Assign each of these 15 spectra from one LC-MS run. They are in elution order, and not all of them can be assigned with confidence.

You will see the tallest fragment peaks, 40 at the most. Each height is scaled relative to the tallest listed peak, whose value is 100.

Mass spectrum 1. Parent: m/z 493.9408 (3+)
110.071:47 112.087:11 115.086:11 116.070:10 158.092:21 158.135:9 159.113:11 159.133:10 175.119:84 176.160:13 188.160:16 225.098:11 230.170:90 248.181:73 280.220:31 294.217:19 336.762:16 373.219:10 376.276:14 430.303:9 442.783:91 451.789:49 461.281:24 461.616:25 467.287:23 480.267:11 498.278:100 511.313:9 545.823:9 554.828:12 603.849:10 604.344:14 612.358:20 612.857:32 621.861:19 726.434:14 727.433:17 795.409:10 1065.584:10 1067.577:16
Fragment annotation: 175.12 -> y1 | 498.28 -> y4 | 294.22 -> b1^2 | 158.09 -> y1-NH3 | 480.27 -> y4-H2O | 795.41 -> y7-H3PO4 | 442.78 -> b4-H3PO4^2 | 511.31 -> b5-H3PO4^2 | 554.83 -> b6-H3PO4^2 | 461.28 -> precursor-H3PO4^3 | 225.10 -> internal HS | 110.07 -> Imm-H | 112.09 -> Imm-R-NH3 | 230.17 -> cleaved tag | 461.62 -> precursor-H3PO4^3 13C
Best candidate: [TMT6plex]-K[TMT6plex]LS[Phospho]DHSVR [0.99]
Modifications: a TMT 6/10/11-plex tag on the N-terminus, a TMT 6/10/11-plex tag on K1 and phosphorylation on S3; Source protein: Alsin (ALS2, Q96Q42); Measured neutral mass: 1478.801 Da

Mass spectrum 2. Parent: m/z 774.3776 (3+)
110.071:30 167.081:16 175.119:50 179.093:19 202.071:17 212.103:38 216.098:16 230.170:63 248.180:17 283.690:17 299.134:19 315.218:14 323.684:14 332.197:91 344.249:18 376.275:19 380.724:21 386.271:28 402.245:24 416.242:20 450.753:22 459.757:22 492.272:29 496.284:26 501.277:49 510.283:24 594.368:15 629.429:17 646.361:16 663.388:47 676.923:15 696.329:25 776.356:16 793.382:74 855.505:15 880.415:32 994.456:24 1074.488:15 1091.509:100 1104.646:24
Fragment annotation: 175.12 -> y1 | 696.33 -> y6 | 793.38 -> y7 | 880.42 -> y8 | 994.46 -> y9 | 1091.51 -> y10 | 386.27 -> b1 | 594.37 -> b3 | 776.36 -> y7-NH3 | 1074.49 -> y10-NH3 | 663.39 -> b4-H3PO4 | 332.20 -> b4-H3PO4^2 | 380.72 -> b5-H3PO4^2 | 416.24 -> b6-H3PO4^2 | 459.76 -> b7-H3PO4^2 | 510.28 -> b8-H3PO4^2 | 212.10 -> internal PN | 299.13 -> internal PNS | 110.07 -> Imm-H | 230.17 -> cleaved tag
Best candidate: [TMT6plex]-RAHS[Phospho]PASTLPNSPGSTFER [0.99]
Modifications: a TMT 6/10/11-plex tag on the N-terminus and phosphorylation on S4; Source protein: Collagen alpha-1(XVII) chain (COL17A1, Q9UMD9); Measured neutral mass: 2320.111 Da

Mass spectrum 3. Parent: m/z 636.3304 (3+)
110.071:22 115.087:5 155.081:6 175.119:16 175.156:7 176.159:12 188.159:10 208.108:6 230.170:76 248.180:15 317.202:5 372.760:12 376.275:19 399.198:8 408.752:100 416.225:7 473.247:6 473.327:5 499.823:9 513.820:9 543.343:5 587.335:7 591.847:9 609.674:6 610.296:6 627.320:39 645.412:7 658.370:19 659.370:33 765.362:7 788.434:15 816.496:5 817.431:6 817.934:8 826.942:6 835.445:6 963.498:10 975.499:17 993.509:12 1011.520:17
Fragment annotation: 175.12 -> y1 | 416.23 -> y4 | 473.25 -> y5 | 627.32 -> y7 | 816.50 -> b4 | 408.75 -> b4^2 | 513.82 -> b6^2 | 399.20 -> y4-NH3 | 610.30 -> y7-NH3 | 993.51 -> y11-H3PO4 | 591.85 -> b8-H3PO4^2 | 230.17 -> cleaved tag
Best candidate: [TMT6plex]-GGK[TMT6plex]DPLSS[Phospho]PGGPGSR [0.80] / [TMT6plex]-GGK[TMT6plex]DPLS[Phospho]SPGGPGSR [0.10]
The doubt is over which residue is modified.
Source protein: Echinoderm microtubule-associated protein-like 3 (EML3, Q32P44); Measured neutral mass: 1905.969 Da

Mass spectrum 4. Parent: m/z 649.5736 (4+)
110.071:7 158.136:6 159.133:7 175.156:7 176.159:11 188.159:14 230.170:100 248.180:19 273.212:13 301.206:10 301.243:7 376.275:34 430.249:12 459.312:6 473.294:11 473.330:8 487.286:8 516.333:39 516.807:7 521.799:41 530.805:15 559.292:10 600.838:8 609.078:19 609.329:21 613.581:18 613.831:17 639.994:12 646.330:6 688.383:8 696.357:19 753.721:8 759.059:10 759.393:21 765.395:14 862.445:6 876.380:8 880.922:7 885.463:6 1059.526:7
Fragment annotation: 376.28 -> y1 | 301.21 -> b1 | 430.25 -> b2 | 559.29 -> b3 | 487.29 -> b5^2 | 459.31 -> y2-CH4SO | 516.33 -> y3-CH4SO | 688.38 -> y5-CH4SO | 862.45 -> y7-CH4SO | 521.80 -> b6-H3PO4^2 | 273.21 -> a1 | 230.17 -> cleaved tag
Best candidate: [TMT6plex]-AEEGK[TMT6plex]S[Phospho]PFRESSGDGM[Oxidation]K[TMT6plex] [0.55] / [TMT6plex]-AEEGK[TMT6plex]SPFRESS[Phospho]GDGM[Oxidation]K[TMT6plex] [0.20] / [TMT6plex]-AEEGK[TMT6plex]SPFRES[Phospho]SGDGM[Oxidation]K[TMT6plex] [0.15]
The doubt is over which residue is modified.
Source protein: Zinc finger protein 609 (ZNF609, O15014); Measured neutral mass: 2594.265 Da

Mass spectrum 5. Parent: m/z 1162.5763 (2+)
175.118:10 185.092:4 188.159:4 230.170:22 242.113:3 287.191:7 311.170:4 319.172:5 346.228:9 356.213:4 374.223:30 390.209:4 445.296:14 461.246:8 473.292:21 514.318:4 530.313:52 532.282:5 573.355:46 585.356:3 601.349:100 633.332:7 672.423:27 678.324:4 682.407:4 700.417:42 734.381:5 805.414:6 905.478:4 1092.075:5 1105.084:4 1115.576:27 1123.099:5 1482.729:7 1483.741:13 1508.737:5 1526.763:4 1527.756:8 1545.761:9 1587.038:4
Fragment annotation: 175.12 -> y1 | 319.17 -> y3 | 390.21 -> y4 | 461.25 -> y5 | 532.28 -> y6 | 633.33 -> y7 | 734.38 -> y8 | 805.41 -> y9 | 1115.58 -> y13 | 287.19 -> b1 | 374.22 -> b2 | 473.29 -> b3 | 530.31 -> b4 | 601.35 -> b5 | 700.42 -> b6 | 1526.76 -> y18-H3PO4 | 356.21 -> b2-H2O | 682.41 -> b6-H2O | 346.23 -> a2 | 445.30 -> a3 | 573.36 -> a5 | 672.42 -> a6 | 185.09 -> internal PS | 242.11 -> internal PSG | 311.17 -> internal PGGV | 230.17 -> cleaved tag
Best candidate: [TMT6plex]-GSVGAVPSGTS[Phospho]PGGVATTAAAGSR [0.65] / [TMT6plex]-GSVGAVPS[Phospho]GTSPGGVATTAAAGSR [0.20] / [TMT6plex]-GSVGAVPSGT[Phospho]SPGGVATTAAAGSR [0.10]
The doubt is over which residue is modified.
Source protein: NF-X1-type zinc finger protein NFXL1 (NFXL1, Q6ZNB6); Measured neutral mass: 2323.138 Da

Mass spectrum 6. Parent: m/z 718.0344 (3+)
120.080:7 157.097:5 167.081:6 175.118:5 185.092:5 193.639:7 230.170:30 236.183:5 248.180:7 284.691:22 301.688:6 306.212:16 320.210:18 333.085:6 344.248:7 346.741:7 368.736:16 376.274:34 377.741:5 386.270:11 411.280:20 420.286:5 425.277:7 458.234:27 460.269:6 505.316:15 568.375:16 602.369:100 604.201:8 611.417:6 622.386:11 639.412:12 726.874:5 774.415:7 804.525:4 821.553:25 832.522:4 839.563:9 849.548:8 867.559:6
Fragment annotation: 376.27 -> y1 | 505.32 -> y2 | 602.37 -> y3 | 301.69 -> y3^2 | 774.42 -> y5 | 386.27 -> b1 | 193.64 -> b1^2 | 568.38 -> b3-H3PO4 | 284.69 -> b3-H3PO4^2 | 639.41 -> b4-H3PO4 | 320.21 -> b4-H3PO4^2 | 368.74 -> b5-H3PO4^2 | 849.55 -> b6-H3PO4 | 425.28 -> b6-H3PO4^2 | 726.87 -> b12-H3PO4^2 | 157.10 -> internal PS-CO | 167.08 -> internal PS-H2O | 185.09 -> internal PS | 333.09 -> internal C[Carbamidomethyl]GD | 604.20 -> internal PSSC[Carbamidomethyl]GD | 230.17 -> cleaved tag
Best candidate: [TMT6plex]-RLS[Phospho]APLPSSC[Carbamidomethyl]GDPEK[TMT6plex] [0.99]
Modifications: a TMT 6/10/11-plex tag on the N-terminus, phosphorylation on S3, carbamidomethylation on C10 and a TMT 6/10/11-plex tag on K15; Source protein: E3 ubiquitin-protein ligase RNF31 (RNF31, Q96EP0); Measured neutral mass: 2151.081 Da

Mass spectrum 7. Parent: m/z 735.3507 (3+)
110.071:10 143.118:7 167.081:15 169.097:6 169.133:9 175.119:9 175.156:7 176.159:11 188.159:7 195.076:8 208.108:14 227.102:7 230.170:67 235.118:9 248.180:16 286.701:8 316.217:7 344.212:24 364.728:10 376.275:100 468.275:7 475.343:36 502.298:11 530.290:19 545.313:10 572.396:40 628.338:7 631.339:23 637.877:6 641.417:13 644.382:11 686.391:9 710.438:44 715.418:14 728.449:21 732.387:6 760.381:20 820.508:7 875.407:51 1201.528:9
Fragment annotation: 376.28 -> y1 | 475.34 -> y2 | 572.40 -> y3 | 286.70 -> y3^2 | 344.21 -> b1 | 530.29 -> b2 | 631.34 -> b3 | 760.38 -> b4 | 875.41 -> b5 | 641.42 -> y4-H3PO4 | 728.45 -> y5-H3PO4 | 364.73 -> y5-H3PO4^2 | 1201.53 -> b9-CH4SO | 316.22 -> a1 | 502.30 -> a2 | 732.39 -> a4 | 230.17 -> cleaved tag
Best candidate: [TMT6plex]-NWTEDM[Oxidation]EGGISS[Phospho]PVK[TMT6plex] [0.95]
Modifications: a TMT 6/10/11-plex tag on the N-terminus, oxidation on M6, phosphorylation on S12 and a TMT 6/10/11-plex tag on K15; Source protein: Nuclear factor 1 C-type (NFIC, P08651); Measured neutral mass: 2203.030 Da

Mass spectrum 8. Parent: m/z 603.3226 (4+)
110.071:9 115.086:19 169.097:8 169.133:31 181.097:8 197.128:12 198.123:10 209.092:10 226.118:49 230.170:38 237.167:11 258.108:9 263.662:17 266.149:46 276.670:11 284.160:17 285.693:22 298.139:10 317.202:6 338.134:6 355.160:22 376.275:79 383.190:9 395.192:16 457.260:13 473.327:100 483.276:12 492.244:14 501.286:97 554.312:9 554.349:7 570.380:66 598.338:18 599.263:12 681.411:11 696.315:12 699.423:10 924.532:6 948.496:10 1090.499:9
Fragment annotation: 376.28 -> y1 | 473.33 -> y2 | 237.17 -> y2^2 | 570.38 -> y3 | 285.69 -> y3^2 | 699.42 -> y4 | 924.53 -> y6 | 317.20 -> b1 | 599.26 -> b3 | 696.32 -> b4 | 1090.50 -> b8 | 681.41 -> y4-H2O | 554.31 -> y8-NH3^2 | 501.29 -> b3-H3PO4 | 598.34 -> b4-H3PO4 | 169.10 -> internal PA | 169.13 -> internal PV-CO | 197.13 -> internal PV | 198.12 -> internal PQ-CO | 226.12 -> internal PQ | 258.11 -> internal QE | 266.15 -> internal PPA | 284.16 -> internal PVS | 298.14 -> internal PAE | 355.16 -> internal PQE | 395.19 -> internal PPAE | 492.24 -> internal PPPAE | 230.17 -> cleaved tag
Best candidate: [TMT6plex]-STT[Phospho]PPPAEPVSLPQEPPK[TMT6plex] [0.55] / [TMT6plex]-ST[Phospho]TPPPAEPVSLPQEPPK[TMT6plex] [0.45]
The doubt is over which residue is modified.
Source protein: Ras GTPase-activating protein-binding protein 2 (G3BP2, Q9UN86); Measured neutral mass: 2409.261 Da

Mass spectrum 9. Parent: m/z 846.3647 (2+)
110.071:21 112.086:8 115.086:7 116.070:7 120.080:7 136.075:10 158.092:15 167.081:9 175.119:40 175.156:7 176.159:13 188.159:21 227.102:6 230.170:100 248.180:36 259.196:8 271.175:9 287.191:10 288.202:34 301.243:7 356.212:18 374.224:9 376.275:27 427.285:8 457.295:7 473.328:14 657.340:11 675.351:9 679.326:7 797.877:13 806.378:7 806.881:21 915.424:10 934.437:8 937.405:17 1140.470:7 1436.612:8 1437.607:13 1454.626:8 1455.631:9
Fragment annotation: 175.12 -> y1 | 288.20 -> y2 | 679.33 -> y5 | 937.41 -> y7 | 287.19 -> b1 | 374.22 -> b2 | 158.09 -> y1-NH3 | 271.18 -> y2-NH3 | 356.21 -> b2-H2O | 657.34 -> b5-H3PO4 | 915.42 -> b7-H3PO4 | 259.20 -> a1 | 112.09 -> Imm-R-NH3 | 230.17 -> cleaved tag
Best candidate: [TMT6plex]-GSVS[Phospho]DEEMMELR [0.85] / [TMT6plex]-GS[Phospho]VSDEEMMELR [0.15]
The doubt is over which residue is modified.
Modifications: a TMT 6/10/11-plex tag on the N-terminus and phosphorylation on S4; Source protein: Plastin-2 (LCP1, P13796); Measured neutral mass: 1690.715 Da

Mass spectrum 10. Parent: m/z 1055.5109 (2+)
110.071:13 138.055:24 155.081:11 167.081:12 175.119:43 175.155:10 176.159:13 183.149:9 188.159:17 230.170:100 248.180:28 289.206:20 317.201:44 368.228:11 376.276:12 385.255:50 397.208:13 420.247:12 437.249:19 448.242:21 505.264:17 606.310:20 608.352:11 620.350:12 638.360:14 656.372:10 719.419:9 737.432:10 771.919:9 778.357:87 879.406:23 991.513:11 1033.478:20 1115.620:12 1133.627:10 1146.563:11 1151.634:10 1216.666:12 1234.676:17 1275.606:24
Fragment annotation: 175.12 -> y1 | 385.26 -> y3 | 317.20 -> b1 | 448.24 -> b2 | 505.26 -> b3 | 606.31 -> b4 | 778.36 -> b6 | 879.41 -> b7 | 1033.48 -> b9 | 1146.56 -> b10 | 1275.61 -> b11 | 368.23 -> y3-NH3 | 638.36 -> y6-H3PO4 | 737.43 -> y7-H3PO4 | 1133.63 -> y11-H3PO4 | 1234.68 -> y12-H3PO4 | 289.21 -> a1 | 420.25 -> a2 | 155.08 -> internal PG | 397.21 -> internal PGLE | 230.17 -> cleaved tag
Best candidate: [TMT6plex]-SMGTGDTPGLEVPSS[Phospho]PLR [0.90] / [TMT6plex]-SMGTGDTPGLEVPS[Phospho]SPLR [0.10]
The doubt is over which residue is modified.
Modifications: a TMT 6/10/11-plex tag on the N-terminus and phosphorylation on S15; Source protein: Zinc finger C3HC-type protein 1 (ZC3HC1, Q86WB0); Measured neutral mass: 2109.007 Da

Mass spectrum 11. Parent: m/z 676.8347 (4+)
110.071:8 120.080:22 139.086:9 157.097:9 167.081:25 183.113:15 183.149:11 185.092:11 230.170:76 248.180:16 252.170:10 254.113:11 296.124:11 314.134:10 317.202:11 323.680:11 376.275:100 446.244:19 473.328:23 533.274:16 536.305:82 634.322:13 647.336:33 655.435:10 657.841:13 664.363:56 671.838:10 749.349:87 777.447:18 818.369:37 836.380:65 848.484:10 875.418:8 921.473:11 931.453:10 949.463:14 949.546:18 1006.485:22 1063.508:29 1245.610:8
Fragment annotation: 376.28 -> y1 | 536.31 -> y2 | 664.36 -> y3 | 777.45 -> y4 | 848.48 -> y5 | 317.20 -> b1 | 446.24 -> b2 | 533.27 -> b3 | 634.32 -> b4 | 749.35 -> b5 | 836.38 -> b6 | 949.46 -> b7 | 1006.49 -> b8 | 1063.51 -> b9 | 647.34 -> y3-NH3 | 818.37 -> b6-H2O | 931.45 -> b7-H2O | 1245.61 -> b11-H3PO4 | 921.47 -> a7 | 157.10 -> internal PS-CO | 167.08 -> internal PS-H2O | 185.09 -> internal PS | 296.12 -> internal PSE-H2O | 314.13 -> internal PSE | 230.17 -> cleaved tag
Best candidate: [TMT6plex]-SESTDSLGGLS[Phospho]PSEVTAIQC[Carbamidomethyl]K[TMT6plex] [0.90] / [TMT6plex]-SESTDSLGGLSPS[Phospho]EVTAIQC[Carbamidomethyl]K[TMT6plex] [0.05]
The doubt is over which residue is modified.
Modifications: a TMT 6/10/11-plex tag on the N-terminus, phosphorylation on S11, carbamidomethylation on C20 and a TMT 6/10/11-plex tag on K21; Source protein: Germinal-center associated nuclear protein (MCM3AP, O60318); Measured neutral mass: 2703.310 Da

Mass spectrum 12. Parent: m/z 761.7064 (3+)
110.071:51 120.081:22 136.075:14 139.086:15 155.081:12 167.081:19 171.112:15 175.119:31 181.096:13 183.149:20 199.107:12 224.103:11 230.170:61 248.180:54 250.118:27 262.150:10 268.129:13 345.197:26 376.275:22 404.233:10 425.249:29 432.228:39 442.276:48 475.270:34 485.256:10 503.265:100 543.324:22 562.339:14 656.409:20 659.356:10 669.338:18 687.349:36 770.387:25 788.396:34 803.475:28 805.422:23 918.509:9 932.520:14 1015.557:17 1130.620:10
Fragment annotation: 175.12 -> y1 | 442.28 -> y4 | 543.32 -> y5 | 656.41 -> y6 | 803.48 -> y7 | 932.52 -> y8 | 1130.62 -> y10 | 345.20 -> b1 | 432.23 -> b2 | 503.27 -> b3 | 687.35 -> b5 | 788.40 -> b6 | 425.25 -> y4-NH3 | 1015.56 -> y9-H2O | 485.26 -> b3-H2O | 669.34 -> b5-H2O | 770.39 -> b6-H2O | 404.23 -> a2 | 475.27 -> a3 | 659.36 -> a5 | 155.08 -> internal PG | 171.11 -> internal GL | 181.10 -> internal TP-H2O | 199.11 -> internal TP | 120.08 -> Imm-F | 230.17 -> cleaved tag
Best candidate: [TMT6plex]-DSAPSTPTS[Phospho]PTEFLTPGLR [0.80] / [TMT6plex]-DSAPSTPT[Phospho]SPTEFLTPGLR [0.10]
The doubt is over which residue is modified.
Source protein: Sacsin (SACS, Q9NZJ4); Measured neutral mass: 2282.097 Da

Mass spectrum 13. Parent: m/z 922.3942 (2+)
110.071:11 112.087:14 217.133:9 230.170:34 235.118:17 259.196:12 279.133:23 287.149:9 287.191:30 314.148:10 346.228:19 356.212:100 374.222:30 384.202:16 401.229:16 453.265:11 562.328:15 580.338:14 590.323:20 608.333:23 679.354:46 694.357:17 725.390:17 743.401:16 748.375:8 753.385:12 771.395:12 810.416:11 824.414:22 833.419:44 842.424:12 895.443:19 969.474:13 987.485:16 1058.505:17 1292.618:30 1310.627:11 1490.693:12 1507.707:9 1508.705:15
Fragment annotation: 279.13 -> y2 | 679.35 -> y5 | 287.19 -> b1 | 748.38 -> y6-H3PO4 | 895.44 -> y7-H3PO4 | 1058.51 -> y8-H3PO4 | 1292.62 -> y10-H3PO4 | 356.21 -> b2-H3PO4 | 453.27 -> b3-H3PO4 | 590.32 -> b4-H3PO4 | 753.39 -> b5-H3PO4 | 259.20 -> a1 | 235.12 -> internal PH | 401.23 -> internal PFR | 110.07 -> Imm-H | 112.09 -> Imm-R-NH3 | 230.17 -> cleaved tag
Best candidate: [TMT6plex]-GS[Phospho]PHYFS[Phospho]PFRPY [0.99]
Modifications: a TMT 6/10/11-plex tag on the N-terminus, phosphorylation on S2 and phosphorylation on S7; Source protein: Serine/arginine-rich splicing factor 9 (SRSF9, Q13242); Measured neutral mass: 1842.774 Da

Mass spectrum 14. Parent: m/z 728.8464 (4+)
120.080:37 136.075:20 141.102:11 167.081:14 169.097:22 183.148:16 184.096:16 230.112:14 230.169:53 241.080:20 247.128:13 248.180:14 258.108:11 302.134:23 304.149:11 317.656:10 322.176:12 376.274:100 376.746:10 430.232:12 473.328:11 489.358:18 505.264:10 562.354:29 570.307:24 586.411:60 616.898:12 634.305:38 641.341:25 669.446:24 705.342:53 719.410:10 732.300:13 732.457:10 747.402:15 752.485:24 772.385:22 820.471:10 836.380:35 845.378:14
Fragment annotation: 376.27 -> y1 | 489.36 -> y2 | 586.41 -> y3 | 505.26 -> b2 | 634.31 -> b3 | 705.34 -> b4 | 836.38 -> b5 | 669.45 -> y4-H3PO4 | 570.31 -> b3-CH4SO | 641.34 -> b4-CH4SO | 772.39 -> b5-CH4SO | 230.11 -> internal TQ | 258.11 -> internal QE | 302.13 -> internal VSD | 120.08 -> Imm-F | 230.17 -> cleaved tag
Best candidate: [TMT6plex]-M[Oxidation]QEAMTQEVSDVFSDTTT[Phospho]PIK[TMT6plex] [0.75] / other [0.25]
Measured neutral mass: 2911.356 Da

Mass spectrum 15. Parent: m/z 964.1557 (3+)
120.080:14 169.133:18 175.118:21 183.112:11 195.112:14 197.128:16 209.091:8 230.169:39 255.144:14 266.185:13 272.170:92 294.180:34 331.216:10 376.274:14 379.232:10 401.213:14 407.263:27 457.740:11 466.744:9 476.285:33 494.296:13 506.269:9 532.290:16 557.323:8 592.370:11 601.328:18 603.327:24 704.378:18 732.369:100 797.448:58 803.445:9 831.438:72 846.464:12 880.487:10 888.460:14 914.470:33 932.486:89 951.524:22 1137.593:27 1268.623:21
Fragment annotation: 175.12 -> y1 | 272.17 -> y2 | 401.21 -> y3 | 601.33 -> y5 | 797.45 -> y7 | 331.22 -> b1 | 532.29 -> b3 | 603.33 -> b4 | 732.37 -> b5 | 831.44 -> b6 | 932.49 -> b7 | 255.14 -> y2-NH3 | 880.49 -> y8-H3PO4 | 951.52 -> y9-H3PO4 | 1137.59 -> y11-H3PO4 | 1268.62 -> y12-H3PO4 | 914.47 -> b7-H2O | 704.38 -> a5 | 803.45 -> a6 | 169.13 -> internal PV-CO | 195.11 -> internal PP | 197.13 -> internal PV | 294.18 -> internal PPV | 407.26 -> internal PPVL | 494.30 -> internal PPVLS | 230.17 -> cleaved tag
Best candidate: [TMT6plex]-TNSAEVTPPVLSVMGEAT[Phospho]PVSIEPR [0.99]
Modifications: a TMT 6/10/11-plex tag on the N-terminus and phosphorylation on T18; Source protein: Mitotic deacetylase-associated SANT domain protein (MIDEAS, Q6PJG2); Measured neutral mass: 2889.445 Da

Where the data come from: The sample was obtained from Homo sapiens. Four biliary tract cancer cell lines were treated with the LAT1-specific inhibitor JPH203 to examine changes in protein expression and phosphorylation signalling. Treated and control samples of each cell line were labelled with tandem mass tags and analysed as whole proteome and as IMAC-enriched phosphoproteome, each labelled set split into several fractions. Recorded for this sample: strain: KKU-213; material: biliary tract cancer cells; extract: IMAC phosphopeptide enrichment. Digest: trypsin. The instrument used was Q Exactive.